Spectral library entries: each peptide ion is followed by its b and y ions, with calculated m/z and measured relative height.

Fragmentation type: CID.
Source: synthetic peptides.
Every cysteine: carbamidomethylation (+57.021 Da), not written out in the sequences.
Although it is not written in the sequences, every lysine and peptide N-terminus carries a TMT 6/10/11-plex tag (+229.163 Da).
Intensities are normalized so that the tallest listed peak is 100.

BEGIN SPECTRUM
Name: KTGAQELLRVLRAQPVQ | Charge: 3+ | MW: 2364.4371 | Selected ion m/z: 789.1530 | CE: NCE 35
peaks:
343.198 [20] "y3",
344.742 [7] "b2 2+",
373.252 [2] "b3 2+",
408.771 [7] "b4 2+",
471.256 [7] "y4",
472.800 [20] "b5 2+",
533.828 [5] "y9 2+",
537.321 [61] "b6 2+",
587.428 [20] "b1",
590.370 [5] "y10 2+",
593.863 [44] "b7 2+",
646.912 [100] "y11 2+",
650.405 [27] "b8 2+",
688.476 [15] "b2",
698.394 [34] "y6",
711.433 [24] "y12 2+",
728.456 [44] "b9 2+",
745.497 [12] "b3",
777.990 [78] "b10 2+",
810.981 [2] "y14 2+",
811.478 [17] "y7",
816.534 [10] "b4",
834.532 [15] "b11 2+",
839.492 [20] "y15 2+",
890.015 [49] "y16 2+",
910.547 [37] "y8",
912.583 [24] "b12 2+",
944.593 [15] "b5",
948.101 [32] "b13 2+",
1012.131 [12] "b14 2+",
1060.657 [12] "b15 2+",
1066.648 [5] "y9",
1073.635 [51] "b6",
1110.191 [17] "b16 2+",
1186.720 [5] "b7",
1292.816 [2] "y11",
1299.804 [2] "b8",
1421.859 [7] "y12"
END SPECTRUM

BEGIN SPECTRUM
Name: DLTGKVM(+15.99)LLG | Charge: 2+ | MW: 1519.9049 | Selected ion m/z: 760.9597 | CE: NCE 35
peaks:
345.197 [26] "b1",
458.281 [11] "b2",
487.308 [19] "b5 2+",
532.323 [1] "y8 2+",
536.842 [42] "b6 2+",
559.329 [11] "b3",
610.360 [42] "b7 2+",
616.350 [4] "b4",
666.902 [91] "b8 2+",
723.444 [100] "b9 2+",
905.569 [2] "y6",
962.591 [9] "y7",
973.608 [7] "b5",
1063.638 [11] "y8",
1072.677 [7] "b6",
1176.722 [14] "y9",
1219.712 [1] "b7"
END SPECTRUM

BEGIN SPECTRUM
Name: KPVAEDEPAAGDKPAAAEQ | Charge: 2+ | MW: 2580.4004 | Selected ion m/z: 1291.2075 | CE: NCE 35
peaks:
586.283 [8] "y6",
587.428 [60] "b1",
684.481 [1] "b2",
783.549 [10] "b3",
854.586 [8] "b4",
899.936 [3] "y16 2+",
943.541 [88] "y7",
983.629 [13] "b5",
998.570 [39] "b13 2+",
1047.096 [4] "b14 2+",
1058.568 [4] "y8",
1082.615 [23] "b15 2+",
1098.656 [100] "b6",
1115.589 [14] "y9",
1118.133 [13] "b16 2+",
1153.652 [27] "b17 2+",
1186.627 [9] "y10",
1218.173 [59] "b18 2+",
1227.698 [39] "b7",
1257.664 [3] "y11",
1354.716 [26] "y12",
1395.788 [8] "b9",
1466.826 [27] "b10",
1483.759 [28] "y13",
1523.847 [3] "b11",
1598.786 [5] "y14",
1638.874 [75] "b12",
1727.828 [2] "y15",
1798.866 [4] "y16",
1994.987 [19] "y18",
1996.132 [33] "b13"
END SPECTRUM

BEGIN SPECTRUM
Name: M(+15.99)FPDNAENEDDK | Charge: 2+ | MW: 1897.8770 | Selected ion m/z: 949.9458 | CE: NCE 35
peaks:
376.276 [62] "y1",
377.206 [25] "b1",
491.303 [50] "y2",
524.274 [12] "b2",
736.354 [50] "b4",
849.415 [25] "y5",
850.397 [12] "b5",
1050.476 [12] "b7",
1163.538 [100] "y8",
1164.519 [38] "b8",
1375.617 [50] "y10",
1408.589 [25] "b10",
1522.686 [12] "y11",
1523.616 [38] "b11"
END SPECTRUM

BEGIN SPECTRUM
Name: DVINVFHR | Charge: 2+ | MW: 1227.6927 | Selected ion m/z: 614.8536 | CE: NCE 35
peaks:
175.119 [20] "y1",
312.178 [14] "y2",
336.682 [2] "y5 2+",
345.197 [100] "b1",
442.759 [4] "y7 2+",
444.266 [49] "b2",
459.246 [14] "y3",
527.798 [8] "b7 2+",
557.350 [35] "b3",
558.315 [31] "y4",
671.393 [47] "b4",
672.358 [71] "y5",
770.461 [57] "b5",
785.442 [31] "y6",
884.510 [22] "y7",
917.529 [49] "b6",
1054.588 [20] "b7"
END SPECTRUM

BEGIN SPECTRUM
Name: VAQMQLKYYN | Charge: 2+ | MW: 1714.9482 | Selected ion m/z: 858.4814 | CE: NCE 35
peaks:
329.239 [18] "b1",
400.276 [10] "b2",
459.187 [1] "y3",
465.268 [1] "y5 2+",
528.334 [14] "b3",
529.298 [8] "y6 2+",
629.391 [76] "b7 2+",
658.847 [5] "y8 2+",
659.375 [9] "b4",
694.366 [3] "y9 2+",
710.923 [71] "b8 2+",
787.433 [23] "b5",
792.455 [100] "b9 2+",
816.445 [24] "y4",
900.517 [11] "b6",
929.529 [12] "y5",
1057.588 [7] "y6",
1188.628 [10] "y7",
1257.775 [3] "b7",
1316.687 [8] "y8",
1387.724 [17] "y9"
END SPECTRUM